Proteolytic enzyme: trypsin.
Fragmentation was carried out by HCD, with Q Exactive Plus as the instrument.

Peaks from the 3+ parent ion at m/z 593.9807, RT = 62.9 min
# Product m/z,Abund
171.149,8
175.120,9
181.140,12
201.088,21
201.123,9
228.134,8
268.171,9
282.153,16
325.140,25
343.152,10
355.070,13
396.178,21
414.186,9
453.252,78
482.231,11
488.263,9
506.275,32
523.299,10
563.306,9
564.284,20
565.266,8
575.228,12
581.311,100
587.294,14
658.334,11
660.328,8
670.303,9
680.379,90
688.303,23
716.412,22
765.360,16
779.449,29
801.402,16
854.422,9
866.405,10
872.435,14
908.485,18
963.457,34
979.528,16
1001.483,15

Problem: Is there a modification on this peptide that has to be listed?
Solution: Yes, it has a heavy SILAC label on R16.

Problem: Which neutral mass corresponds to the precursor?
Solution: Computed: 1778.920 Da. Method: (m/z − 1.00728) × 3.

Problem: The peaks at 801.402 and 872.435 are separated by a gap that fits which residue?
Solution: The step is 71.033; alanine (A) has residue mass 71.037 and matches it.

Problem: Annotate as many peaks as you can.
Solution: 181.14 -> y1+ | 268.17 -> y2+ | 453.25 -> y4+ | 581.31 -> y5+ | 680.38 -> y6+ | 779.45 -> y7+ | 908.49 -> y8+ | 979.53 -> y9+ | 575.23 -> b5+ | 801.40 -> b7+ | 872.44 -> b8+ | 1001.48 -> b9+ | 563.31 -> y5-H2O+ | 564.28 -> y5-NH3+ | 282.15 -> y5-H2O++ | 670.30 -> b6-H2O+ | 854.42 -> b8-H2O+ | 201.09 -> AE internal | 228.13 -> VQ internal

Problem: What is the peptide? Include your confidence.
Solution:
#1 TSQEELLAEVVQGQSR(+6) - 99%

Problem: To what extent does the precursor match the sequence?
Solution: The theoretical m/z is 593.9775, which gives an error of +5.4 ppm.

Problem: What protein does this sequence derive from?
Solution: Zinc finger CCCH domain-containing protein 14 (ZC3H14, Q6PJT7), residues 389 to 404.